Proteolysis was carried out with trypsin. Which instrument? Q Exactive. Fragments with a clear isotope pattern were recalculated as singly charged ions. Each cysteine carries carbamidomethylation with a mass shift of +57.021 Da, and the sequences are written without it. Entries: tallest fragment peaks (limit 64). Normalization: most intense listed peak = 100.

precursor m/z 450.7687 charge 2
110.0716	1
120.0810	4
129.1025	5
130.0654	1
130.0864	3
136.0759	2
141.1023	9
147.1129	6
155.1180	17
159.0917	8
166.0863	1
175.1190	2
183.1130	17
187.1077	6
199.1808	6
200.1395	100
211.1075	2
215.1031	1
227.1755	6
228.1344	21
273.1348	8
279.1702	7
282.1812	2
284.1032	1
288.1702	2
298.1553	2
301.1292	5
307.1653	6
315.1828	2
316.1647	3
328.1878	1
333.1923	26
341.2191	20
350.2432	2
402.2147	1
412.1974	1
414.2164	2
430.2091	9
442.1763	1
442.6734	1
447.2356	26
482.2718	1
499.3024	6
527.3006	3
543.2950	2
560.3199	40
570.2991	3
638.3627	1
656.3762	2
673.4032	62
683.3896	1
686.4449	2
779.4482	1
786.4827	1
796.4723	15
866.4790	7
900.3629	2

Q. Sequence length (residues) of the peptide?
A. It has 7 residues.

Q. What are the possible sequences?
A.
- NIILNWK [0.99]

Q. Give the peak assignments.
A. {"y1-18": 129.1025, "y1-17": 130.0864, "y1": 147.1129, "Imm-W": 159.0917, "internal II-28": 199.1808, "a2": 200.1395, "b2-17": 211.1075, "internal II": 227.1755, "b2": 228.1344, "internal NW-28": 273.1348, "internal NW": 301.1292, "y2-18": 315.1828, "y2-17": 316.1647, "y2": 333.1923, "b3": 341.2191, "internal LNW": 414.2164, "y3-17": 430.2091, "y3": 447.2356, "internal ILNW": 527.3006, "y4-17": 543.2950, "y4": 560.3199, "y5-17": 656.3762, "y5": 673.4032, "y6": 786.4827}

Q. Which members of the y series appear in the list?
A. y1, y2, y3, y4, y5 and y6.

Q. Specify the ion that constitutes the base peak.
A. Ion a2 is the peak at m/z 200.1395: the first 2 residues (NI), charge 1+, minus CO.

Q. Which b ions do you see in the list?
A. b2 and b3.

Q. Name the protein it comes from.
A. Paraflagellar rod component (Tb08.30K1.530, Q57TU7), residues 259 to 265.